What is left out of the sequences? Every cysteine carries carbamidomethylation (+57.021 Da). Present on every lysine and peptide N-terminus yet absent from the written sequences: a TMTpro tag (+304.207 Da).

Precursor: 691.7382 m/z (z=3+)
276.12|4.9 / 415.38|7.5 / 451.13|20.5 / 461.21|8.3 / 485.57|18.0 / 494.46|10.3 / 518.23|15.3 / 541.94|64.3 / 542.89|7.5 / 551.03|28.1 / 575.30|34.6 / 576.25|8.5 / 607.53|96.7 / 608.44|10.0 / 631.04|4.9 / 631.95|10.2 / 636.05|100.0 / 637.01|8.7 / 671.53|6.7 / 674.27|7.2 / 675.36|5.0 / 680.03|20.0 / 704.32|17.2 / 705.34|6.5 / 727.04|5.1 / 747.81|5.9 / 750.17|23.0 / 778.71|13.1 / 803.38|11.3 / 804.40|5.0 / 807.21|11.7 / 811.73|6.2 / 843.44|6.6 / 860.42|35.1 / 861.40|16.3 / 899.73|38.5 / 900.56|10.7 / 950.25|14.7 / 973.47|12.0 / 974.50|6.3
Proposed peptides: {"GGILAIASLIGVEGGNATR": 0.99}
Error: +0.6 ppm; Intensity explained: 80%; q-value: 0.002; Order not shown by the fragments: G1-I6, A7-S8, N16-A17
Fragment annotation: y2 at 276.12 | b6²⁺ at 415.38 | y4 at 461.21 | b8²⁺ at 494.46 | y5 at 518.23 | b9-H2O²⁺ at 541.94 | b9²⁺ at 551.03 | y6 at 575.30 | y6 iso1 at 576.25 | b10²⁺ at 607.53 | b11²⁺ at 636.05 | y7 at 704.32 | y7 iso1 at 705.34 | b13²⁺ at 750.17 | b14²⁺ at 778.71 | y8 at 803.38 | y8 iso1 at 804.40 | b15²⁺ at 807.21 | y9-NH3 at 843.44 | y9 at 860.42 | y9 iso1 at 861.40 | b17²⁺ at 899.73 | b18²⁺ at 950.25 | y10 at 973.47 | y10 iso1 at 974.50

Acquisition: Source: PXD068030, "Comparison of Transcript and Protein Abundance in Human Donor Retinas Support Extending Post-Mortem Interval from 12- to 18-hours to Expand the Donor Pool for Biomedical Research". The sample analysed here came from Homo sapiens. Sample conditions: material: retina (macular punch inferior to fovea); mixed in multiplex: post-mortem interval 12 h and 18 h, 7 donors; fraction: high pH fraction 35% acetonitrile. Proteins were digested with trypsin. Note that the data were acquired on Orbitrap Eclipse with CID fragmentation. MS2 resolution: low (0.5 m/z tolerance).